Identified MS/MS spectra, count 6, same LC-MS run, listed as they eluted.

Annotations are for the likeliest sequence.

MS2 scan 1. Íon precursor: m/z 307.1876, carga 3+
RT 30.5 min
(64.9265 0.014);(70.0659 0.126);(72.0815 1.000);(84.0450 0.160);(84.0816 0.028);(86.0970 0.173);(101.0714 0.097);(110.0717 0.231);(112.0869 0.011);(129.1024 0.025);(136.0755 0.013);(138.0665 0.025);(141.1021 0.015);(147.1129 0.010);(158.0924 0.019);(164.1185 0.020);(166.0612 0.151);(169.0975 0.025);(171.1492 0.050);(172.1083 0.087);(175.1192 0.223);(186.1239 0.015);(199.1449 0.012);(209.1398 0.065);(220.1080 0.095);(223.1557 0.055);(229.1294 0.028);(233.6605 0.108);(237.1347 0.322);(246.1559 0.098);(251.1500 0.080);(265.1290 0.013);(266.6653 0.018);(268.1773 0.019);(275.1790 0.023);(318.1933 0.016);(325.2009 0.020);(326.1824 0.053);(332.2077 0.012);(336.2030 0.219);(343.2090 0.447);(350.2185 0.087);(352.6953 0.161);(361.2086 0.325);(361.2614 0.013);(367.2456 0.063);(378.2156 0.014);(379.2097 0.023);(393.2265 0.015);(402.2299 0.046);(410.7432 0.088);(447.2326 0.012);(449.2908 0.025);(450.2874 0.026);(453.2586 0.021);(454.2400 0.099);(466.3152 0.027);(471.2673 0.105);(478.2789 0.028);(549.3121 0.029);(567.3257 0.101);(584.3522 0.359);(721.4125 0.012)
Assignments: {"y1 +R": 175.1192, "y2 +A": 246.1559, "y3 +P": 343.2090, "y3(2+)": 172.1083, "y4 +Q": 471.2673, "y5 +L": 584.3522, "y6 +H": 721.4125, "y6(2+)": 361.2086, "y7(2+) +V": 410.7432, "b2 +VV": 199.1449, "b3 +H": 336.2030, "b4 +L": 449.2908, "y1-NH3": 158.0924, "y2-NH3": 229.1294, "y3-H2O": 325.2009, "y3-NH3": 326.1824, "y4-H2O": 453.2586, "y4-NH3": 454.2400, "y5-NH3": 567.3257, "y6-NH3(2+)": 352.6953, "y7-NH3(2+)": 402.2299, "b3-H2O": 318.1933, "a2": 171.1492, "PA-CO internal": 141.1021, "PA internal": 169.0975, "VH-CO internal": 209.1398, "HL-CO internal": 223.1557, "VH internal": 237.1347, "HL internal": 251.1500, "VHL internal": 350.2185, "HLQ internal": 379.2097, "VHLQ internal": 478.2789, "imm P": 70.0659, "imm V": 72.0815, "imm Q-NH3": 84.0450, "imm L/I": 86.0970, "imm Q": 101.0714, "imm H": 110.0717, "imm R-NH3": 112.0869}
Suggested sequence: VVHLQPAR (prob. 0.99)
Formula: C41H70N14O10 | Monoisotopic mass: 918.5399 Da | Organism: Segatella baroniae

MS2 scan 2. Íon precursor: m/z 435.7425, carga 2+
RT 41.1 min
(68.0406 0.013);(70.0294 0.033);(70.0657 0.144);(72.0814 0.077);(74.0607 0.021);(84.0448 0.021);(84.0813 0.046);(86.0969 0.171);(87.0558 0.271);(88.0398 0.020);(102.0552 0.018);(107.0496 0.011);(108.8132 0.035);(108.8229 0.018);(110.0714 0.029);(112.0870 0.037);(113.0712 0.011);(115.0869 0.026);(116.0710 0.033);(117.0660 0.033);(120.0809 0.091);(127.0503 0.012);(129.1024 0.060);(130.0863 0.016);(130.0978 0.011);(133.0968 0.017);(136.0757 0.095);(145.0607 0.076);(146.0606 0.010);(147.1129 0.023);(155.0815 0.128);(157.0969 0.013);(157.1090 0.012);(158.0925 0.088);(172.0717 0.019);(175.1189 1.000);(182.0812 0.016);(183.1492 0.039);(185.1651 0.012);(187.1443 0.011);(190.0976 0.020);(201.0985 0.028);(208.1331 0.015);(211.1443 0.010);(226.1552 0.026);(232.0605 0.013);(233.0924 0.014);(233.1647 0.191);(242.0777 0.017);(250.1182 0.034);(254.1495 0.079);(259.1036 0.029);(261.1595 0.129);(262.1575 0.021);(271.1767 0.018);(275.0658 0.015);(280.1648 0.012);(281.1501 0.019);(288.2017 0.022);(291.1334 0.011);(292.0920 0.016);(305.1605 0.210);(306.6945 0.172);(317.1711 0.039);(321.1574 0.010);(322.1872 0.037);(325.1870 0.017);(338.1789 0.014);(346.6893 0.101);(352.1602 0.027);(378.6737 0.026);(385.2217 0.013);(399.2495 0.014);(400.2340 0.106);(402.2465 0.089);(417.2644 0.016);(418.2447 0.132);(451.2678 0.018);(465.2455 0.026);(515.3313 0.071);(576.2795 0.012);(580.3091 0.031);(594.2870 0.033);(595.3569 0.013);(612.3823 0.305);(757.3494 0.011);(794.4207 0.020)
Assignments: {"y1 +R": 175.1189, "y2 +L": 288.2017, "y3 +N": 402.2465, "y4 +I": 515.3313, "y5 +P": 612.3823, "y5(2+)": 306.6945, "b2 +SG": 145.0607, "b3 +N": 259.1036, "y1-H2O": 157.1090, "y1-NH3": 158.0925, "y2-NH3": 271.1767, "y3-NH3": 385.2217, "y5-NH3": 595.3569, "b2-H2O": 127.0503, "b3-NH3": 242.0777, "a2": 117.0660, "GN internal": 172.0717, "PI-CO internal": 183.1492, "PI internal": 211.1443, "NPI internal": 325.1870, "imm P": 70.0657, "imm L/I": 86.0969, "imm N": 87.0558, "imm R-NH3": 112.0870}
Suggested sequence: SGNPINLR (prob. 0.99)
Formula: C36H63N13O12 | Monoisotopic mass: 869.4719 Da | Organism: Segatella baroniae

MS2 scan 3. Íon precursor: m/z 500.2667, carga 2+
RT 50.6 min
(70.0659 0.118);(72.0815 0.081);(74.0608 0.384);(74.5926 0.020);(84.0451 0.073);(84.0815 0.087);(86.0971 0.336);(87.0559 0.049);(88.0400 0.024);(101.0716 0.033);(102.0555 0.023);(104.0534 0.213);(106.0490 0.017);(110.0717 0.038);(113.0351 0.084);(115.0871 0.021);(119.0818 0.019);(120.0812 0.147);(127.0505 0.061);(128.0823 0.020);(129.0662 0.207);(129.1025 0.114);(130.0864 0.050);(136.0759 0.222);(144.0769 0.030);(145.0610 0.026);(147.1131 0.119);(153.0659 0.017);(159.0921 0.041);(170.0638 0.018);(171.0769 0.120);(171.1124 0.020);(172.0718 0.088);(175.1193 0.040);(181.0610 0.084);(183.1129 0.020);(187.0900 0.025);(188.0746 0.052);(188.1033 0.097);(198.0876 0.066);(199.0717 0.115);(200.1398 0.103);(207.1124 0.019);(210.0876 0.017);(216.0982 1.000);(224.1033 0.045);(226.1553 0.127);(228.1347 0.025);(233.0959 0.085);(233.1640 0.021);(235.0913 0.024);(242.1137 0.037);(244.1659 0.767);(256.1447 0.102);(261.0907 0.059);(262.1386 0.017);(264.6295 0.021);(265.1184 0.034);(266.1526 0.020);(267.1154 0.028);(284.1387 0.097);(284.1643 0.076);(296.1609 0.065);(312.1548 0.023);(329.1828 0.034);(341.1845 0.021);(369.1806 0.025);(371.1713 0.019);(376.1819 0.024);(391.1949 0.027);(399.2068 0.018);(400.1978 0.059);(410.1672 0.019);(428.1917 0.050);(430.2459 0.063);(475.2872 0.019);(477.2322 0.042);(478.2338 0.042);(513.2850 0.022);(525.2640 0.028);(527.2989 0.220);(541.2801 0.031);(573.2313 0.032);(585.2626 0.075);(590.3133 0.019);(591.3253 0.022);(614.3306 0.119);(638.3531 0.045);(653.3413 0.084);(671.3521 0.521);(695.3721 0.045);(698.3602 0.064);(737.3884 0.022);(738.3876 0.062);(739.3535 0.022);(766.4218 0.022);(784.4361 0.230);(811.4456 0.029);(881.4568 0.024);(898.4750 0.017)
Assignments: {"y1 +K": 147.1131, "y2 +P": 244.1659, "y3 +W": 430.2459, "y4 +P": 527.2989, "y5 +S": 614.3306, "y6 +G": 671.3521, "y7 +I": 784.4361, "y8 +N": 898.4750, "b2 +TN": 216.0982, "b3 +I": 329.1828, "y1-H2O": 129.1025, "y1-NH3": 130.0864, "y2-H2O": 226.1553, "y6-H2O": 653.3413, "y7-H2O": 766.4218, "y8-NH3": 881.4568, "b2-H2O": 198.0876, "b2-NH3": 199.0717, "b3-NH3": 312.1548, "b4-NH3": 369.1806, "a1": 74.0608, "a2": 188.1033, "GS-H2O internal": 127.0505, "GS internal": 145.0610, "IG internal": 171.1124, "NI-CO internal": 200.1398, "GSP-H2O internal": 224.1033, "NI internal": 228.1347, "GSP internal": 242.1137, "PW-CO internal": 256.1447, "PW internal": 284.1387, "SPW internal": 371.1713, "GSPW internal": 428.1917, "imm P": 70.0659, "imm K-NH3": 84.0815, "imm L/I": 86.0971, "imm N": 87.0559, "imm W": 159.0921}
Suggested sequence: TNIGSPWPK (prob. 0.99)
Formula: C46H70N12O13 | Monoisotopic mass: 998.5185 Da | Organism: Segatella baroniae
Likely interfering peptide: MEFLTNDK (2+, m/z 499.24): b2 261.0907, y2 262.1386, y3 376.1819, y4 477.2322, y5 590.3133, y6 737.3884

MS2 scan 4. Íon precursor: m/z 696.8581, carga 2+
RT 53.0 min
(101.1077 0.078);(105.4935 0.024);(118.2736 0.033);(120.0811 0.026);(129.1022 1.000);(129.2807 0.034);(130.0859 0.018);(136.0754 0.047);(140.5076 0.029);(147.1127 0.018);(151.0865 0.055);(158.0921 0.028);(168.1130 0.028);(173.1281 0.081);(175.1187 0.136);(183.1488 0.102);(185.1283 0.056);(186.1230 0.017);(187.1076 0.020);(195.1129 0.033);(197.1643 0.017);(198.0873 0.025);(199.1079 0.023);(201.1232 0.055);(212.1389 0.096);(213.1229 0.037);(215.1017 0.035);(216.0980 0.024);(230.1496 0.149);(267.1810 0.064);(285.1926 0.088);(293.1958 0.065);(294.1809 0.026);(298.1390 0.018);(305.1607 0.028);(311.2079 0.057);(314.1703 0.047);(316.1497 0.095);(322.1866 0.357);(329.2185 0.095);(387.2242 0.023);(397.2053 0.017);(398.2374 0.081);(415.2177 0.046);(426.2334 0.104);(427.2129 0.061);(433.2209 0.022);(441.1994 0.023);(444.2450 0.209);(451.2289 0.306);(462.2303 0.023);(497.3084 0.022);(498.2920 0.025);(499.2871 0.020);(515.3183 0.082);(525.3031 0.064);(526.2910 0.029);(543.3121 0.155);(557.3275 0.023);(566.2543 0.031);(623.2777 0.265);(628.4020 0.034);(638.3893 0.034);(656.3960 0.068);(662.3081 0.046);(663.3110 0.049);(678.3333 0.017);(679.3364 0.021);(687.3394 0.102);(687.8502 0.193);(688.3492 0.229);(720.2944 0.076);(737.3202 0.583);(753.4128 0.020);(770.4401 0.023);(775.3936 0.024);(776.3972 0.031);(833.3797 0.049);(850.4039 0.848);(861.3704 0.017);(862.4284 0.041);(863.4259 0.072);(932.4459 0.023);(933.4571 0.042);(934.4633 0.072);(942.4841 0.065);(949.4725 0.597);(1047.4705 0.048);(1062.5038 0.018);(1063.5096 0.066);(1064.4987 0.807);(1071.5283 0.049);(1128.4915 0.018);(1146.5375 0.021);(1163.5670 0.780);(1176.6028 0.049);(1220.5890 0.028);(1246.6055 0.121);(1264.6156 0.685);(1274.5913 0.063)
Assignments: {"y1 +R": 175.1187, "y2 +F": 322.1866, "y3 +E": 451.2289, "y4 +D": 566.2543, "y5 +G": 623.2777, "y6 +N": 737.3202, "y7 +L": 850.4039, "y8 +V": 949.4725, "y9 +D": 1064.4987, "y10 +V": 1163.5670, "y11 +T": 1264.6156, "b2 +KT": 230.1496, "b3 +V": 329.2185, "b4 +D": 444.2450, "b5 +V": 543.3121, "b6 +L": 656.3960, "b7 +N": 770.4401, "b9 +GD": 942.4841, "b10 +E": 1071.5283, "y1-NH3": 158.0921, "y2-NH3": 305.1607, "y3-H2O": 433.2209, "y6-NH3": 720.2944, "y7-NH3": 833.3797, "y8-NH3": 932.4459, "y9-NH3": 1047.4705, "y10-NH3": 1146.5375, "y11-H2O": 1246.6055, "b2-H2O": 212.1389, "b2-NH3": 213.1229, "b3-H2O": 311.2079, "b4-H2O": 426.2334, "b5-H2O": 525.3031, "b5-NH3": 526.2910, "b6-H2O": 638.3893, "b7-NH3": 753.4128, "a1": 101.1077, "a5": 515.3183, "a6": 628.4020, "prec-H2O(2+)": 687.8502, "prec-NH3(2+)": 688.3492, "TV-CO internal": 173.1281, "VD-CO internal": 187.1076, "TV internal": 201.1232, "VD internal": 215.1017, "TVD-H2O internal": 298.1390, "VDV internal": 314.1703, "TVD internal": 316.1497, "TVDV internal": 415.2177, "imm F": 120.0811}
Suggested sequence: KTVDVLNGDEFR (prob. 0.99)
Formula: C60H97N17O21 | Monoisotopic mass: 1391.7045 Da | Organism: Segatella baroniae
Likely interfering peptide: QSLEASLAETEGR (2+, m/z 695.84): b2 216.0980, y4 462.2303, y6 662.3081, y7 775.3936, y8 862.4284, y9 933.4571, y10 1062.5038

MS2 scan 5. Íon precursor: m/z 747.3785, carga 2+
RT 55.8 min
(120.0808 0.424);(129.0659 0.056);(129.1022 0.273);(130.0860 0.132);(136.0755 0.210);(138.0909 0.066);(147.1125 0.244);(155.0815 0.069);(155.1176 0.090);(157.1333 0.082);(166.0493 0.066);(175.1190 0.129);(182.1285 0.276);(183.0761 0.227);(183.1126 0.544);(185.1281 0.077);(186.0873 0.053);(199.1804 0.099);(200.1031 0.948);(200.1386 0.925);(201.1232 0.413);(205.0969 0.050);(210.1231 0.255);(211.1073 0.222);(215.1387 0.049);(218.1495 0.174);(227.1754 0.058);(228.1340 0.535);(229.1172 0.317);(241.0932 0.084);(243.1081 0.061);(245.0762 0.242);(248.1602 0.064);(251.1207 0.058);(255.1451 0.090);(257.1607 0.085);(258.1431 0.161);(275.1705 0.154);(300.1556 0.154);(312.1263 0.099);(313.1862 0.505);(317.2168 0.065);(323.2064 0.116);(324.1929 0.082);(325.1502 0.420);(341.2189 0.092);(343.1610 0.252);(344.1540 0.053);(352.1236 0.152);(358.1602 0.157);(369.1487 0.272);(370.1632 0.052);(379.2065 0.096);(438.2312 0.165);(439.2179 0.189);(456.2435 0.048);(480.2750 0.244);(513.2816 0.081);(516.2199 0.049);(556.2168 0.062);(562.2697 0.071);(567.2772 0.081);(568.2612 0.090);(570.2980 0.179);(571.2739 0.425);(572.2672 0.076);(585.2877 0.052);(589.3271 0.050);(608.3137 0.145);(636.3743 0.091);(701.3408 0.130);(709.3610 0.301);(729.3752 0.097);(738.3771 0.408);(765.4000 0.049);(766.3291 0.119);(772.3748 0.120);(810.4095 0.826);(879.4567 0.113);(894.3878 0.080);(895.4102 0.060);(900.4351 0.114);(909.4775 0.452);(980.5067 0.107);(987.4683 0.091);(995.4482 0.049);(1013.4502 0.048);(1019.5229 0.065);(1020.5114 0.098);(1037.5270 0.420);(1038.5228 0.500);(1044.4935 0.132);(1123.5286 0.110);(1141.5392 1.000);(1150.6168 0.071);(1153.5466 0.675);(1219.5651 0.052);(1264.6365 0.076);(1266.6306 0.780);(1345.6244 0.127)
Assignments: {"y1 +R": 175.1190, "y3 +GF": 379.2065, "y5 +QT": 608.3137, "y6 +T": 709.3610, "y7 +T": 810.4095, "y8 +V": 909.4775, "y9 +E": 1038.5228, "y10 +D": 1153.5466, "y11 +I": 1266.6306, "b2 +QV": 228.1340, "b3 +I": 341.2189, "b4 +D": 456.2435, "b5 +E": 585.2877, "y9-H2O": 1020.5114, "b2-H2O": 210.1231, "b2-NH3": 211.1073, "b3-H2O": 323.2064, "b3-NH3": 324.1929, "b4-H2O": 438.2312, "b4-NH3": 439.2179, "b5-H2O": 567.2772, "b5-NH3": 568.2612, "a2": 200.1386, "prec-H2O(2+)": 738.3771, "IDE internal": 358.1602, "imm F": 120.0808}
Suggested sequence: QVIDEVTTQTGFR (prob. 0.90)
Formula: C64H104N18O23 | Monoisotopic mass: 1492.7522 Da | Organism: Segatella baroniae
Likely interfering peptide: EVNLGTNEGVYVAK (2+, m/z 746.88): y1 147.1125, y2 218.1495, b2 229.1172, y3 317.2168, b3 343.1610, y6 636.3743, y8 879.4567, y9 980.5067, y10 1037.5270

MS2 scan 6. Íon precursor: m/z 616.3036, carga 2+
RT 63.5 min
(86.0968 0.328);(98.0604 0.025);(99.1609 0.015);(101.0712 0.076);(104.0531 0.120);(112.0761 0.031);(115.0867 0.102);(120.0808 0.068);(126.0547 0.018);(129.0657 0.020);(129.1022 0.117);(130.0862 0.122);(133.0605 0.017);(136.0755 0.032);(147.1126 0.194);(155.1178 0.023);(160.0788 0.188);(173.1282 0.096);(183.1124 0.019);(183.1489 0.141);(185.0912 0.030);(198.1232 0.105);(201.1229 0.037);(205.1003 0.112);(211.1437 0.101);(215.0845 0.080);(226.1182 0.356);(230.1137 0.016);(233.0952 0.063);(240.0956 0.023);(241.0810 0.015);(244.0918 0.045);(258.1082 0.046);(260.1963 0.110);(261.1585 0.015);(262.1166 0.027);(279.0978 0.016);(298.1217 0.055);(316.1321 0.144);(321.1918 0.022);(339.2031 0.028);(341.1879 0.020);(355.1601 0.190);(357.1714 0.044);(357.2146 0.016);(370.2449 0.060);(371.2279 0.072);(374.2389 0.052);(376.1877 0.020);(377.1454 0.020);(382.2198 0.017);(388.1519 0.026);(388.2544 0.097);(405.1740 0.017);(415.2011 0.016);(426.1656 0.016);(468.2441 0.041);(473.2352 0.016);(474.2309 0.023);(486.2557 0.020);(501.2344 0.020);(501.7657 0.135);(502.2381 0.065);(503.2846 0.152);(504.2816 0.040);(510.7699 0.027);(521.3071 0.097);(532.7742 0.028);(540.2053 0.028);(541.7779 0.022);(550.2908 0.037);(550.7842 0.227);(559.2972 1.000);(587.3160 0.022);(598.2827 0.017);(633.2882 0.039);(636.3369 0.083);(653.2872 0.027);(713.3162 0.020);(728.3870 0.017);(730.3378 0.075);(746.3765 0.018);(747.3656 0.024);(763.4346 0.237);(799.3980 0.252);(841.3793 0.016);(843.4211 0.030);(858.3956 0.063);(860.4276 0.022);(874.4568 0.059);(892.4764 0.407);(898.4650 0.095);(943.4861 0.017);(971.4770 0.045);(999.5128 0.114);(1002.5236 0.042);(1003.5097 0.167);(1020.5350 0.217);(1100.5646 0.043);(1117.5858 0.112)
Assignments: {"y1 +K": 147.1126, "y2 +L": 260.1963, "y3 +N": 374.2389, "y4 +F": 521.3071, "y5 +D": 636.3369, "y6 +Y": 799.3980, "y7 +V": 898.4650, "y8 +T": 999.5128, "y9 +T": 1100.5646, "y9(2+)": 550.7842, "b2 +MT": 233.0952, "y1-H2O": 129.1022, "y1-NH3": 130.0862, "y3-NH3": 357.2146, "y4-NH3": 504.2816, "y9-H2O(2+)": 541.7779, "b2-H2O": 215.0845, "b3-H2O": 316.1321, "b4-H2O": 415.2011, "a2": 205.1003, "DFN internal": 377.1454, "YDF internal": 426.1656, "YDFN internal": 540.2053, "imm L/I": 86.0968, "imm M": 104.0531, "imm F": 120.0808, "imm Y": 136.0755}
Suggested sequence: MTTVYDFNLK (prob. 0.99)
Formula: C56H86N12O17S | Monoisotopic mass: 1230.5955 Da | Organism: Segatella baroniae
Likely interfering peptide: IPQEFLDQIK (2+, m/z 615.84): b2 211.1437, b3 339.2031, y3 388.2544, b4 468.2441, y4 503.2846, y6 763.4346, b7 843.4211, y7 892.4764, b8 971.4770, y8 1020.5350, y9 1117.5858

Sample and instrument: Species: Segatella baroniae B14. Sample conditions: strain: B14; material: cells; medium: M2-B. The proteins had been digested by trypsin. The mass spectrometer used was Q Exactive HF, with HCD as the fragmentation method.